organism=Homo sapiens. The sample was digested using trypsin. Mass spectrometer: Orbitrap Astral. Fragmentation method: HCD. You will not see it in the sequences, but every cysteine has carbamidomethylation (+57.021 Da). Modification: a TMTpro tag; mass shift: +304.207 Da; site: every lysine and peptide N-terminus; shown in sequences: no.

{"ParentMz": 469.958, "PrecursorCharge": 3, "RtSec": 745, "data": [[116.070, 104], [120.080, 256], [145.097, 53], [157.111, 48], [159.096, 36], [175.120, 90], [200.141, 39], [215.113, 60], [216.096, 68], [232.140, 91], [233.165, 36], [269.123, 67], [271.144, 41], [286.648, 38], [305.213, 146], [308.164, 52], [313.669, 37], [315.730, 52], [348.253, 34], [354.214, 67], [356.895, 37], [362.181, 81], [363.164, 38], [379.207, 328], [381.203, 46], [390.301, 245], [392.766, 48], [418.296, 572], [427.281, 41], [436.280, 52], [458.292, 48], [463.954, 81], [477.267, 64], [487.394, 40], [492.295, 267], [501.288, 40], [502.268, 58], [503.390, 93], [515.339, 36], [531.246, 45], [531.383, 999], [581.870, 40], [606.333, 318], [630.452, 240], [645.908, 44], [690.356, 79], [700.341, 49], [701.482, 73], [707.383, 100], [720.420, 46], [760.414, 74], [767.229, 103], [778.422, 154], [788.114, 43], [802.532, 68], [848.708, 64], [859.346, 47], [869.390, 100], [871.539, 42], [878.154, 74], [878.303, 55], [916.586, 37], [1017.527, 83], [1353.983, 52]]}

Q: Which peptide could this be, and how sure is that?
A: ILVATNLFGR
Probability correct: 99%

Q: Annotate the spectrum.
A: 120.080 imm. F; 175.120 y1; 215.113 y2-NH3; 216.096 int(TN); 232.140 y2; 305.213 whole tag; 362.181 y3-NH3; 379.207 y3; 381.203 y7-NH3++; 390.301 a1; 418.296 b1; 463.954 prec-H2O+++; 492.295 y4; 503.390 a2; 531.383 b2; 606.333 y5; 630.452 b3; 690.356 y6-NH3; 701.482 b4; 707.383 y6; 760.414 y7-H2O; 778.422 y7; 802.532 b5; 916.586 b6

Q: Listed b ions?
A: b1, b2, b3, b4, b5 and b6.

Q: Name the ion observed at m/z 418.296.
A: The peak at m/z 418.296 is the ion b1, which here means the first residue (I), charge 1+.